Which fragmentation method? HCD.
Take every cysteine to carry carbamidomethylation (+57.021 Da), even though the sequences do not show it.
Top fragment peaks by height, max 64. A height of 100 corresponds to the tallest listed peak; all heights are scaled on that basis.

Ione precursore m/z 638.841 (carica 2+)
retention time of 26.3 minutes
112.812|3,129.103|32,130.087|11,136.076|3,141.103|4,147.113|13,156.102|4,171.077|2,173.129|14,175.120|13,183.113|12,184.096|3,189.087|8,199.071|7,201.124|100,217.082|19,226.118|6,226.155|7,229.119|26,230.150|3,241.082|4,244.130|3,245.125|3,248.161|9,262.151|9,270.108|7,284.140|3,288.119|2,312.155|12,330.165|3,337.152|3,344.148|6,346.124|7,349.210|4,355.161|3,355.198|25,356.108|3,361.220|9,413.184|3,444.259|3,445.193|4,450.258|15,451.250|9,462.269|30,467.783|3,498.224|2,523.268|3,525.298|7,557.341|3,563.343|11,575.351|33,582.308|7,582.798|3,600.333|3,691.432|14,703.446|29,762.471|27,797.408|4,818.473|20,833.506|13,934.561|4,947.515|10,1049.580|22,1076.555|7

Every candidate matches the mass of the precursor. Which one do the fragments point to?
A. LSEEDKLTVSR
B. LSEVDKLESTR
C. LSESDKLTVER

A fits best. Matched b and y ion counts: 11 for A, 6 for B and 6 for C.

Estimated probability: 99%
Peak labels:
ion	m/z
y1	175.120
y2	262.151
y3	361.220
y4	462.269
y5	575.351
y6	703.446
y7	818.473
y8	947.515
y9	1076.555
b2	201.124
b3	330.165
y2-NH3	245.125
y4-H2O	444.259
y5-H2O	557.341
b2-H2O	183.113
b3-H2O	312.155
b7-H2O	797.408
a2	173.129
SE-CO internal	189.087
SE-H2O internal	199.071
SE internal	217.082
DK internal	244.130
SEE internal	346.124